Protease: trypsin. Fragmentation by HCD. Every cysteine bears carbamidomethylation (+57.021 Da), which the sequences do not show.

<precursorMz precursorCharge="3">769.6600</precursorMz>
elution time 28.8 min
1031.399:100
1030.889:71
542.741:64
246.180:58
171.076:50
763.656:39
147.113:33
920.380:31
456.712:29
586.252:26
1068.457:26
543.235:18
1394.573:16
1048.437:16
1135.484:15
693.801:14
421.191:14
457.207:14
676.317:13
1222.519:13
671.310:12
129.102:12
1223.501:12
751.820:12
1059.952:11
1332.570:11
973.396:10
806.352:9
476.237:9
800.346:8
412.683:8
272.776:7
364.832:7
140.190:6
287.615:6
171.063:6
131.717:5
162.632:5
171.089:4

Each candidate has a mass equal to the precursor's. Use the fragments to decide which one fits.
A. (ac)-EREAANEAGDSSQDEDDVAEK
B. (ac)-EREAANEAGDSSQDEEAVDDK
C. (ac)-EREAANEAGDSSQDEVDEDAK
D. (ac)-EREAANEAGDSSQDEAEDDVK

D; (ac)-EREAANEAGDSSQDEAEDDVK. b and y ions with a match: 10 for A, 11 for B, 10 for C and 13 for D.

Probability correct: 90%
Explained peaks:
| m/z | ion |
|---|---|
| 147.113 | y1 |
| 246.180 | y2 |
| 476.237 | y4 |
| 676.317 | y6 |
| 920.380 | y8 |
| 1048.437 | y9 |
| 1135.484 | y10 |
| 1222.519 | y11 |
| 1394.573 | y13 |
| 1068.457 | y20(2+) |
| 457.207 | b3 |
| 543.235 | b10(2+) |
| 751.820 | b14(2+) |
| 1031.399 | b19(2+) |
| 129.102 | y1-H2O |
| 1059.952 | y20-NH3(2+) |
| 412.683 | b7-H2O(2+) |
| 763.656 | prec-H2O(3+) |